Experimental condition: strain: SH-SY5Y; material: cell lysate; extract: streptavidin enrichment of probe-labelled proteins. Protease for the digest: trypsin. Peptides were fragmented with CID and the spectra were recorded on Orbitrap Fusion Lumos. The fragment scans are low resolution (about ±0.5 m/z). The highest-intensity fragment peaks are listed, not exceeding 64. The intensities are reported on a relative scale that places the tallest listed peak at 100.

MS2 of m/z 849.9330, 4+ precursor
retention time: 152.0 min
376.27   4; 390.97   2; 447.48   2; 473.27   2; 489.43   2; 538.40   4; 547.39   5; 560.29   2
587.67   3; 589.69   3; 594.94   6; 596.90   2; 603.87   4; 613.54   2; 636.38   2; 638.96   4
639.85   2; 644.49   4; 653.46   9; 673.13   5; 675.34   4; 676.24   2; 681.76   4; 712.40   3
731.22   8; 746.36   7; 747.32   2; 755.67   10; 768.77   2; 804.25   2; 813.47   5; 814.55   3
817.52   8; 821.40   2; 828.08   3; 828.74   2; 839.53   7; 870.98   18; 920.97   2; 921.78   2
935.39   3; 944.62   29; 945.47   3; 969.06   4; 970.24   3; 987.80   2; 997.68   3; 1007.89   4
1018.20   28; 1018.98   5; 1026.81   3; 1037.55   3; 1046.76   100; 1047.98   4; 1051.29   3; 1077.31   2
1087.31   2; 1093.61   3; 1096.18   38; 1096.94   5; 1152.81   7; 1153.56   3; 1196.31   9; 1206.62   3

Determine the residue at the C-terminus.
Lysine, symbol K.

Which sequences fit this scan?
FISDK[TMT6plex]DASIVGFFDDSFSEAHSEFLK[TMT6plex] [high, 99%]

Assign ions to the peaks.
y1 = 376.27 | y2 = 489.43 | y3 = 636.38 | y13²⁺ = 870.98 | y14²⁺ = 944.62 | y15²⁺ = 1018.20 | y16²⁺ = 1046.76 | y17²⁺ = 1096.18 | y18²⁺ = 1152.81 | y19²⁺ = 1196.31 | b8 = 1093.61 | b9 = 1206.62 | b10²⁺ = 653.46 | b12²⁺ = 755.67

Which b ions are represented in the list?
b8, b9, b10 and b12.

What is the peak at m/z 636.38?
Peak m/z 636.38 -> y3: the last 3 residues (FLK), charge 1+.

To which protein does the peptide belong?
Protein disulfide-isomerase A3 (PDIA3, P30101), residues 148 to 173.